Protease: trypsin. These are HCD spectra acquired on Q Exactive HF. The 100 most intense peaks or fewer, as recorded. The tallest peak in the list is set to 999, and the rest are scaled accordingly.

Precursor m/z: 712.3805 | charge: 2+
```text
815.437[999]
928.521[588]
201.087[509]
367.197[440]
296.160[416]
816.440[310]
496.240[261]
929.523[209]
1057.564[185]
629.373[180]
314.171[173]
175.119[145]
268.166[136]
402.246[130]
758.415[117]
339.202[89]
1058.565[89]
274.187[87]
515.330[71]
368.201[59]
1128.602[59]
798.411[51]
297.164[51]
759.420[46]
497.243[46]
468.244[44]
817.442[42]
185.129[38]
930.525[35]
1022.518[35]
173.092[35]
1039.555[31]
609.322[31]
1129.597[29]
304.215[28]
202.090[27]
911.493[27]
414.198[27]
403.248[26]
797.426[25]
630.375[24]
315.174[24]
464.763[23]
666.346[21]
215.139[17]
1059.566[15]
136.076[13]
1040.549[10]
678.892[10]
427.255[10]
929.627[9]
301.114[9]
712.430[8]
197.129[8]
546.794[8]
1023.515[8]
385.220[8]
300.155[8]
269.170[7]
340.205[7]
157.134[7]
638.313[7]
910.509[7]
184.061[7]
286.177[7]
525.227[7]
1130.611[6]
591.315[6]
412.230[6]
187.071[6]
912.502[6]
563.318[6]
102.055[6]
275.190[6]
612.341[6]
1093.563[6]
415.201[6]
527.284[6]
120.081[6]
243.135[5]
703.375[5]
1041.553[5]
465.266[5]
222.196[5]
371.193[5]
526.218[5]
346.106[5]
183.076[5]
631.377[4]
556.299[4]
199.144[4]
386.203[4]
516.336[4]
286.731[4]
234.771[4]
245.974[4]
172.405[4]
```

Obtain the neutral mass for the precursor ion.
The neutral mass is 1422.746 Da, from (m/z − 1.00728) × 2.

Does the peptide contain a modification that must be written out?
The answer is yes: cyclisation to pyroglutamate on the N-terminus.

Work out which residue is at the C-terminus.
Arginine, R.

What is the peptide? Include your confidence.
[-17.0265]-QAIAELGENIQVR (99%)

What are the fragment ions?
175.119  y1
274.187  y2
402.246  y3
515.330  y4
629.373  y5
758.415  y6
815.437  y7
928.521  y8
464.763  y8(2+)
1057.564  y9
1128.602  y10
183.076  b2
296.160  b3
367.197  b4
496.240  b5
609.322  b6
666.346  b7
1022.518  b10
385.220  y3-NH3
612.341  y5-NH3
797.426  y7-H2O
798.411  y7-NH3
910.509  y8-H2O
911.493  y8-NH3
1039.555  y9-H2O
591.315  b6-H2O
268.166  a3
339.202  a4
468.244  a5
703.375  parent-H2O(2+)
157.134  internal AI-CO
173.092  internal AE-CO
185.129  internal AI
187.071  internal GE
201.087  internal AE
215.139  internal EL-CO
243.135  internal EL
300.155  internal ELG
301.114  internal GEN
314.171  internal IAE
371.193  internal AELG
414.198  internal LGEN
427.255  internal IAEL
102.055  imm(E)
202.090  internal AE isotope
269.170  a3 isotope
275.190  y2 isotope
297.164  b3 isotope
315.174  internal IAE isotope
340.205  a4 isotope
368.201  b4 isotope
403.248  y3 isotope
415.201  internal LGEN isotope
465.266  y8(2+) isotope
497.243  b5 isotope
516.336  y4 isotope
630.375  y5 isotope
631.377  y5 2nd isotope
759.420  y6 isotope
816.440  y7 isotope
817.442  y7 2nd isotope
912.502  y8-NH3 isotope
929.523  y8 isotope
930.525  y8 2nd isotope
1023.515  b10 isotope
1040.549  y9-H2O isotope
1041.553  y9-H2O 2nd isotope
1058.565  y9 isotope
1059.566  y9 2nd isotope
1129.597  y10 isotope

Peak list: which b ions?
b2, b3, b4, b5, b6, b7 and b10.

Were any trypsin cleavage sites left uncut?
None.

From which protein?
Elongation factor Ts (tsf, P74070), residues 178 to 190.

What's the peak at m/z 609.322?
What appears at m/z 609.322 is b6, namely the first 6 residues (QAIAEL), charge 1+.